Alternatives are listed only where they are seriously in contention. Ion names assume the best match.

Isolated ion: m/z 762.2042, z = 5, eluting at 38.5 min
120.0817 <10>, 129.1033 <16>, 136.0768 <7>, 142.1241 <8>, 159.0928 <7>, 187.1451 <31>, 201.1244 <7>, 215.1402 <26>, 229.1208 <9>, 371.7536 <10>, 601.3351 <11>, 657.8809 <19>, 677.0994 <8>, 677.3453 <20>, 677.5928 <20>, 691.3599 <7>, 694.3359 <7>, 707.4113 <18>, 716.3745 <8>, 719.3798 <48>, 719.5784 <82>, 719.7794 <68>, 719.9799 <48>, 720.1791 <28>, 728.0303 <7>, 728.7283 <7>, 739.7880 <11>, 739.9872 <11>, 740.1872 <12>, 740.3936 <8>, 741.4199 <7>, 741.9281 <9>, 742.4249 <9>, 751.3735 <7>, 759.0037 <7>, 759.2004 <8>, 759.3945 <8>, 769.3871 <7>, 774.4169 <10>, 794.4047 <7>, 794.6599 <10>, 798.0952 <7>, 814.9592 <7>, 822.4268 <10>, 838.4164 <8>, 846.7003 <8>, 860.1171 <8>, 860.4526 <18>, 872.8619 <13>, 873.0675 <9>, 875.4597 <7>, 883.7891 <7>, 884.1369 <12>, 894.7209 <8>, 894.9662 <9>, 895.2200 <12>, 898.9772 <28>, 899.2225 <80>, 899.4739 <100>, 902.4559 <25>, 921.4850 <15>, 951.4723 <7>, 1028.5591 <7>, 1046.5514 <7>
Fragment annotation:
- 371.7536: y6++
- 601.3351: y10++
- 657.8809: y11++ +I
- 707.4113: y12++ +V
- 1028.5591: y19++
- 728.7283: y20+++ +Q
- 774.4169: y21+++ +H
- 798.0952: y22+++ +A
- 860.1171: y23+++ +W
- 883.7891: y24+++ +A
- 921.4850: y25+++ +L
- 1046.5514: y28+++ +EFV
- 719.3798: y32^5
- 215.1402: b2 +LT
- 187.1451: a2
- 120.0817: immonium F
- 159.0928: immonium W
- 719.5784: y32^5 iso1
- 719.7794: y32^5 iso2
- 719.9799: y32^5 iso3
- 860.4526: y23+++ iso1
Proposed sequence: LTPDDKEFVLAWAHQAGGDKDVVITENDVKNLIR
Conf.: 90%
PTMs: none | Backbone bonds with an ion: 13 of 33 | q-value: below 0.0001 | Protein match: 2Fe-2S ferredoxin-type iron-sulfur binding domain protein (DEACI_1302, A0A8S0WPD4) | Protein positions: 485-518 | Taxon: Acididesulfobacillus acetoxydans

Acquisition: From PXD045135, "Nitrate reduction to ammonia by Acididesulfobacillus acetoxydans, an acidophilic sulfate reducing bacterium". Organism(s): Acididesulfobacillus acetoxydans. Experimental condition: strain: DSM 29876; material: cells; medium: anoxic basal medium with glycerol and yeast extract; time: mid-exponential phase; treatment: nitrate as electron acceptor (20 mM nitrate). The proteins had been digested by trypsin. Mass spectrometer Orbitrap Exploris 480, fragmentation HCD.